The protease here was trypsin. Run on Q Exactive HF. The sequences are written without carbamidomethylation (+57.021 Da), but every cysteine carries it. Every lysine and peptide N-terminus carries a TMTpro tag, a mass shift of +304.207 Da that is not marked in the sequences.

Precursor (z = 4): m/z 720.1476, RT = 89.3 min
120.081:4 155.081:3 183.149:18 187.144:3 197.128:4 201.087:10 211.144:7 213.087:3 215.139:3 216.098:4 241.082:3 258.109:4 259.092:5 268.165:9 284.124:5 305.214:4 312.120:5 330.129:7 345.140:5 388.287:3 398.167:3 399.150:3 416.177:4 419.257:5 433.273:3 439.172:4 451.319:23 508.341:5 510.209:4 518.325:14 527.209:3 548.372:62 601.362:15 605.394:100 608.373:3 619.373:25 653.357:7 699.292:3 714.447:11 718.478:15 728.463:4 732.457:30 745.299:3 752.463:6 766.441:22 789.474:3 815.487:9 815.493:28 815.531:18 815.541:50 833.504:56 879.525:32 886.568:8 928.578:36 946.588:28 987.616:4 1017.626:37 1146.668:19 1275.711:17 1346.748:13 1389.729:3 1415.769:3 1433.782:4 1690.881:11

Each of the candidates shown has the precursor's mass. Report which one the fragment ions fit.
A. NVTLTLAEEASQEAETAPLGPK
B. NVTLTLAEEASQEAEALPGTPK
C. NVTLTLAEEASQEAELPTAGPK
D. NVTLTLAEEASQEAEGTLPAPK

A fits best. b and y ions matched to peaks: 19 for A, 15 for B, 16 for C and 15 for D.

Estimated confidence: near certain, 99%
Assigned peaks: internal-GP at 155.08, internal-PL-CO at 183.15, internal-TL-CO at 187.14, internal-TL-H2O at 197.13, internal-AE at 201.09, internal-PL at 211.14, internal-TL at 215.14, internal-SQ at 216.10, internal-EE-H2O at 241.08, internal-QE at 258.11, internal-EE at 259.09, internal-PLG at 268.17, whole tag at 305.21, internal-AEE-H2O at 312.12, internal-AEE at 330.13, internal-SQE at 345.14, internal-EASQ at 416.18, b1 at 419.26, y1 at 451.32, b2 at 518.33, y2 at 548.37, b3-H2O at 601.36, y3 at 605.39, b3 at 619.37, b4-H2O at 714.45, y4 at 718.48, b4 at 732.46, b5-H2O at 815.49, y5 at 815.53, b5 at 833.50, y6 at 886.57, b6-H2O at 928.58, b6 at 946.59, y7 at 987.62, b7 at 1017.63, b8 at 1146.67, b9 at 1275.71, b10 at 1346.75, b11-H2O at 1415.77, b11 at 1433.78, b13 at 1690.88